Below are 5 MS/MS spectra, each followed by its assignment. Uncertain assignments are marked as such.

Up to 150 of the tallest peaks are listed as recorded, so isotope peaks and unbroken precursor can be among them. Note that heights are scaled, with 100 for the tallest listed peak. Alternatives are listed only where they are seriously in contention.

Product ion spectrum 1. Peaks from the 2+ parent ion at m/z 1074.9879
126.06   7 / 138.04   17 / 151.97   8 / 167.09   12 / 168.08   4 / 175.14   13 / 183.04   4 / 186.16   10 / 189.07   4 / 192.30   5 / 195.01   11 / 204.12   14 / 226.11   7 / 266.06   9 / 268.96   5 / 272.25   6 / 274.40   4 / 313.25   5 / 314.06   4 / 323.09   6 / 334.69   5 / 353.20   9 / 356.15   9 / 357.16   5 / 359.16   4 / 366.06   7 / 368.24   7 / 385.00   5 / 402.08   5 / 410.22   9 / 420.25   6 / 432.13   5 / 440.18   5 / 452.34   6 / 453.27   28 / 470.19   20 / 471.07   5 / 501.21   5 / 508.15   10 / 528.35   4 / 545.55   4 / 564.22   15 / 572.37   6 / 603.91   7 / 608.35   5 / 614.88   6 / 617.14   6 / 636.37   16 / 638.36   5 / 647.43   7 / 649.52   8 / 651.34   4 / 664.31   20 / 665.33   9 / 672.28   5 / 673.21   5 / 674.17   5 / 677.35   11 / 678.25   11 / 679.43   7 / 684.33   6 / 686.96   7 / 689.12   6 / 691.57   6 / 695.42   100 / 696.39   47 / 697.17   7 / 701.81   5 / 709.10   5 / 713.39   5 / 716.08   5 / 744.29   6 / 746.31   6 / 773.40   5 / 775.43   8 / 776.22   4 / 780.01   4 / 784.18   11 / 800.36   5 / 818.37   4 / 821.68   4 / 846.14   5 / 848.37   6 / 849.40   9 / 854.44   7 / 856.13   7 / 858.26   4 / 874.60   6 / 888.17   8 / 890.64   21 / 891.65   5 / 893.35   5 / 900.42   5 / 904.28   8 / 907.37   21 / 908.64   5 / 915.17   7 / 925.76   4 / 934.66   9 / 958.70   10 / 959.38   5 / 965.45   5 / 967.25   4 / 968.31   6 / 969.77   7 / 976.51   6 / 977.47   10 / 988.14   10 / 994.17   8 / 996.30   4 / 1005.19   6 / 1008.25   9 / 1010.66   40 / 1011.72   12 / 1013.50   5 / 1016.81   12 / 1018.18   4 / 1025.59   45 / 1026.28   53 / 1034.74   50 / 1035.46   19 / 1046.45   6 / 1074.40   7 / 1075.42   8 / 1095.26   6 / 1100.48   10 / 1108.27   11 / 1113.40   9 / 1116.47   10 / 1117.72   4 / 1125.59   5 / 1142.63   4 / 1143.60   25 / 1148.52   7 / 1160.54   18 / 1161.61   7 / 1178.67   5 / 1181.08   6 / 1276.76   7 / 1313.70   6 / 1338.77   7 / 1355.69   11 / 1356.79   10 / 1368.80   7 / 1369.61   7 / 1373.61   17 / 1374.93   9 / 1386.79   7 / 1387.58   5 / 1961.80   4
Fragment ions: nothing assigned
Candidates: unidentified

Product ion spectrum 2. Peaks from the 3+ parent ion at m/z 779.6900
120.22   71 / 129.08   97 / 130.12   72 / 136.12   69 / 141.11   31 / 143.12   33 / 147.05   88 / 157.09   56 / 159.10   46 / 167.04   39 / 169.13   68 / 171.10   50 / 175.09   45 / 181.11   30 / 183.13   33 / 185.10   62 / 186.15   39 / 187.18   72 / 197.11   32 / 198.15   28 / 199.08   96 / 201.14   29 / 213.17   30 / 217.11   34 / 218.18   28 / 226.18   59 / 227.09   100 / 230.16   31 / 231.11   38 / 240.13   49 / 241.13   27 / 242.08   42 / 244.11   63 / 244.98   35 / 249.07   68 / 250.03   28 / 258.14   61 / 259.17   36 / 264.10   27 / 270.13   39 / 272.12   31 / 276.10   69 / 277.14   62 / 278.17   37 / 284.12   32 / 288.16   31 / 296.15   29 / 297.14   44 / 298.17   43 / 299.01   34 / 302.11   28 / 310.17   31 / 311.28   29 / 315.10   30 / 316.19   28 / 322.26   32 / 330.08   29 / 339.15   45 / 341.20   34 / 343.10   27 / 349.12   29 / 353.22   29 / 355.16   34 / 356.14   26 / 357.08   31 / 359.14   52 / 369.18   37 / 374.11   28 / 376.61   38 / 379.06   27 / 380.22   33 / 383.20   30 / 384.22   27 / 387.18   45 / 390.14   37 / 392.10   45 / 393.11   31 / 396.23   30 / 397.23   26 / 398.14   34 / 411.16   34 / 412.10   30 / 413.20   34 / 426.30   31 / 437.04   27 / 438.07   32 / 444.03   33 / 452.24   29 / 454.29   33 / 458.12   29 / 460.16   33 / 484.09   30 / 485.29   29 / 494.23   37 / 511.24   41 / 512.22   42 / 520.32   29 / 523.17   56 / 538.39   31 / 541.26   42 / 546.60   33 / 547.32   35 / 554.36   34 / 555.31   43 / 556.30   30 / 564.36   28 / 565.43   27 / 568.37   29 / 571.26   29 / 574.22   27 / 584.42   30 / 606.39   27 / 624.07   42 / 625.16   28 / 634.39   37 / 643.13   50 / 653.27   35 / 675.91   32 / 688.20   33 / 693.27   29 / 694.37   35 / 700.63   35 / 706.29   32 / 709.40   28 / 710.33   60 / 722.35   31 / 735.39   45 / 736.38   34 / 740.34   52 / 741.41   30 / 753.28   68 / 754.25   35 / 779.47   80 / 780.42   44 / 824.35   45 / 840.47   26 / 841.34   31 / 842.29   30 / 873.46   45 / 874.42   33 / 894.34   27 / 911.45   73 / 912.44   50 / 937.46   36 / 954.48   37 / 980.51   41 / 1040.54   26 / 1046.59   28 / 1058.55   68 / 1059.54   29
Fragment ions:
136.12: immonium Y
147.05: y1
201.14: y2-17
218.18: y2
231.11: b2
359.14: b3
460.16: y4
547.32: y5
710.33: y6
740.34: b6
741.41: b6 isotope
824.35: y7
911.45: y8
912.44: y8 isotope
1058.55: y9
1059.54: y9 isotope
Candidates:
1. ETKLST[Phospho]EPSPEFSNYSEIAK - toss-up
2. ETKLS[Phospho]TEPSPEFSNYSEIAK - long shot
3. ETKLSTEPS[Phospho]PEFSNYSEIAK - long shot

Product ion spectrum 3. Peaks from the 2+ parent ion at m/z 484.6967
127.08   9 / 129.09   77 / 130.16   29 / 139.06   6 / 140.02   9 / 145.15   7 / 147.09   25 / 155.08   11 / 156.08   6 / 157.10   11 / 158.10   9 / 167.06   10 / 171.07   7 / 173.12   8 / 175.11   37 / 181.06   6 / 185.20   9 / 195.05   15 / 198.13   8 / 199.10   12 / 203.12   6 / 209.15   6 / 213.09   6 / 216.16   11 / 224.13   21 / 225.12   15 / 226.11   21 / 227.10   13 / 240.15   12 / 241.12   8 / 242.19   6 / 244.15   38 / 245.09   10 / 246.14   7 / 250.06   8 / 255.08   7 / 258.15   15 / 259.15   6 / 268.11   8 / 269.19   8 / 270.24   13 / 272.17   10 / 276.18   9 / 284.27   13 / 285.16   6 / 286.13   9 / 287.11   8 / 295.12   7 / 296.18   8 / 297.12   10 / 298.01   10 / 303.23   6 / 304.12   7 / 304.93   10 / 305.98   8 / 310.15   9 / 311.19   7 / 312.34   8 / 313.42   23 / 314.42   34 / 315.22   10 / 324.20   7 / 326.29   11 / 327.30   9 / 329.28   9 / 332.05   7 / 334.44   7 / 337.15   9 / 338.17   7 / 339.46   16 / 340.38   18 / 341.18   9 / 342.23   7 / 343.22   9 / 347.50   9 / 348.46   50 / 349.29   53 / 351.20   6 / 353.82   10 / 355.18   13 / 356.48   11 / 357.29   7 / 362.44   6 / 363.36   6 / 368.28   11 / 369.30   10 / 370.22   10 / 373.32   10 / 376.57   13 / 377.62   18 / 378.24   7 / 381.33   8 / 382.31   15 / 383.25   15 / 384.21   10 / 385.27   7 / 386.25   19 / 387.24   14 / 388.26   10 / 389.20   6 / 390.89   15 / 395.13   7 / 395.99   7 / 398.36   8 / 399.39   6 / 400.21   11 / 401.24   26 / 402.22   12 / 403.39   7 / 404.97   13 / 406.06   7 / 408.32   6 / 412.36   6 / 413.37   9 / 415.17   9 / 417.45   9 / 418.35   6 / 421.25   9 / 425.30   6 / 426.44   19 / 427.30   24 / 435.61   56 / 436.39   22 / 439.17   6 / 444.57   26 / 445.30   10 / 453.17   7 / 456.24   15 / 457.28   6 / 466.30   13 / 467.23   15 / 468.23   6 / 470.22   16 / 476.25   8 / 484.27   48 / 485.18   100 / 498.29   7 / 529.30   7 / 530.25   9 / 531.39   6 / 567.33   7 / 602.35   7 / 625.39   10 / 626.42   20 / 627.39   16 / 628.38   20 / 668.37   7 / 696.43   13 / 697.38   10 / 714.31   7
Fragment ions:
129.09: y1-18
147.09: y1
198.13: b2-98
216.16: y2-98
268.11: a2
296.18: b2
303.23: y3-98
314.42: y2
401.24: y3
435.61: prec-98^2+
Candidates:
1. KS[Phospho]GKSSS[Phospho]K - long shot
2. KS[Phospho]GKS[Phospho]SSK - long shot
3. KSGKSS[Phospho]S[Phospho]K - long shot
4. KS[Phospho]GKSS[Phospho]SK - long shot

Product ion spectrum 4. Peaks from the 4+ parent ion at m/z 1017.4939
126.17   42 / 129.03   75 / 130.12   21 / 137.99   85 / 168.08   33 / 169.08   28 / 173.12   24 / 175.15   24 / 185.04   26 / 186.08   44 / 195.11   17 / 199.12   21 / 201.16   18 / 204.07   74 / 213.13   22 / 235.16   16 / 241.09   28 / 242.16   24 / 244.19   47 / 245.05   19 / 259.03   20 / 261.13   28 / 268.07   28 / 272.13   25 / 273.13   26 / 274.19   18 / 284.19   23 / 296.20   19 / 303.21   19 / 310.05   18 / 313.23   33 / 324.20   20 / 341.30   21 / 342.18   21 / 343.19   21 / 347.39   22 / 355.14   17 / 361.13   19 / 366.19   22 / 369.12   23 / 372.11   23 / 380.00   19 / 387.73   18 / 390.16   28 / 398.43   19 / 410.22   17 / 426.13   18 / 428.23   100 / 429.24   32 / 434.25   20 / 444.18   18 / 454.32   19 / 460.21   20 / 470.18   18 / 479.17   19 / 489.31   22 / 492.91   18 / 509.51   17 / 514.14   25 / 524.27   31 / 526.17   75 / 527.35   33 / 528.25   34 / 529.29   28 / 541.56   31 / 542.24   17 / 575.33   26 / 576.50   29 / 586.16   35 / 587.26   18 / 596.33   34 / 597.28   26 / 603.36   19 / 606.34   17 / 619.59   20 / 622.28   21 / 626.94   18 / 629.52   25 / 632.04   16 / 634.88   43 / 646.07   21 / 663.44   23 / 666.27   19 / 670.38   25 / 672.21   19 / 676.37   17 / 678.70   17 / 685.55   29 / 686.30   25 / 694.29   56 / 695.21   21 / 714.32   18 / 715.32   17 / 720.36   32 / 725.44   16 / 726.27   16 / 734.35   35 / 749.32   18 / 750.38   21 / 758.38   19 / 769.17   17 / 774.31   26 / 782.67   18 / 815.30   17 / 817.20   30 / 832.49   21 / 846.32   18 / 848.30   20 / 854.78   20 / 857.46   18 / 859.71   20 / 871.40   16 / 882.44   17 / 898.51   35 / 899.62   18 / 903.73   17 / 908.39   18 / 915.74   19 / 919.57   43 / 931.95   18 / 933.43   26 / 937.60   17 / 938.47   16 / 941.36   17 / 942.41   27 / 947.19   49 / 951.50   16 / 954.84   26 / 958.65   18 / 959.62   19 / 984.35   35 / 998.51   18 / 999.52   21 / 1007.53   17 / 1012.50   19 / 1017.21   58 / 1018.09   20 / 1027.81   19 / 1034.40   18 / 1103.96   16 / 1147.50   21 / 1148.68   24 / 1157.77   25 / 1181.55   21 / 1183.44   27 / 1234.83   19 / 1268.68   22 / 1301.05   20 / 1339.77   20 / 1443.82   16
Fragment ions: nothing assigned
Candidates: no reliable match

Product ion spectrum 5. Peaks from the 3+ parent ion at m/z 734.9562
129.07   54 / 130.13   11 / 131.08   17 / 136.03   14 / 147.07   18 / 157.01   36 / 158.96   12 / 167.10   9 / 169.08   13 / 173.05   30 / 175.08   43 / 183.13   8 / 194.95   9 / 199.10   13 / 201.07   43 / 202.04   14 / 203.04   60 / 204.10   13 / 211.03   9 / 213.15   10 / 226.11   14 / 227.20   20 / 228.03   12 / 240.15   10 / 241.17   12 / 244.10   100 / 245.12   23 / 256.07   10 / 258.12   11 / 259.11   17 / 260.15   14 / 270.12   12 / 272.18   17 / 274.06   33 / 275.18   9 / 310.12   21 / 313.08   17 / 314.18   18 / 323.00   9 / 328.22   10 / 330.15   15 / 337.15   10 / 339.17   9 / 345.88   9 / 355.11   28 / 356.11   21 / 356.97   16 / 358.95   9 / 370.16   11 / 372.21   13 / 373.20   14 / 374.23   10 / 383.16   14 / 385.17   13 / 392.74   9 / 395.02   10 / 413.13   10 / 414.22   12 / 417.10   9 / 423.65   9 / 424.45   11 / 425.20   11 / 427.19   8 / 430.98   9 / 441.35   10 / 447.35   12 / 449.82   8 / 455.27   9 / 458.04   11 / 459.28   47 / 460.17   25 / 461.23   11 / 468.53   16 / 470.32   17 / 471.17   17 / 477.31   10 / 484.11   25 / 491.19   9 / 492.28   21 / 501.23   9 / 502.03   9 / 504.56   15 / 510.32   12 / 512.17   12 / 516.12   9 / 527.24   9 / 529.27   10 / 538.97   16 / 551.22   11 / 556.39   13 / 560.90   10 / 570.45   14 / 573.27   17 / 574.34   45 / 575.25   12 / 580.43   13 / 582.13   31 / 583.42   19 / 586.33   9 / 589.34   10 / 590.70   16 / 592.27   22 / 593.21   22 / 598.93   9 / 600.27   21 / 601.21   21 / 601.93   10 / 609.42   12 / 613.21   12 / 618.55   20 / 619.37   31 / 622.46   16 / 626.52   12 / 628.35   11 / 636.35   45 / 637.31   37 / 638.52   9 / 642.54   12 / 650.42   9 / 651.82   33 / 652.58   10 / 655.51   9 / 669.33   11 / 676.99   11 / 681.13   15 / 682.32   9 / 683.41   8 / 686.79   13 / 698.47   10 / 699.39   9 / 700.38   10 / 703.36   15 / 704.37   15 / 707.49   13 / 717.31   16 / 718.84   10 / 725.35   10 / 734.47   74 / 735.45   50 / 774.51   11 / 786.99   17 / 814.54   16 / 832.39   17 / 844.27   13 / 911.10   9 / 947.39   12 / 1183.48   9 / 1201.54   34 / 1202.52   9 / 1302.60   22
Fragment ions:
129.07: y1-18
147.07: y1
175.08: a2
203.04: b2
226.11: y2-18
244.10: y2
256.07: b3-18
274.06: b3
372.21: y3
459.28: y4
574.34: y5
575.25: y5 isotope
650.42: y11^2+
651.82: y12-98^2+
703.36: y6
832.39: y7
947.39: y8
1201.54: y11-98
1202.52: y11-98 isotope
1302.60: y12-98
Candidates:
1. SDAEEDGVTGS[Phospho]QDEEDSKPK - very likely
2. SDAEEDGVT[Phospho]GSQDEEDSKPK - long shot

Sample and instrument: The sample was taken from Mus musculus. Mass spectrometer used: Orbitrap Fusion Lumos. Expect fragment mass errors of up to 0.5 m/z.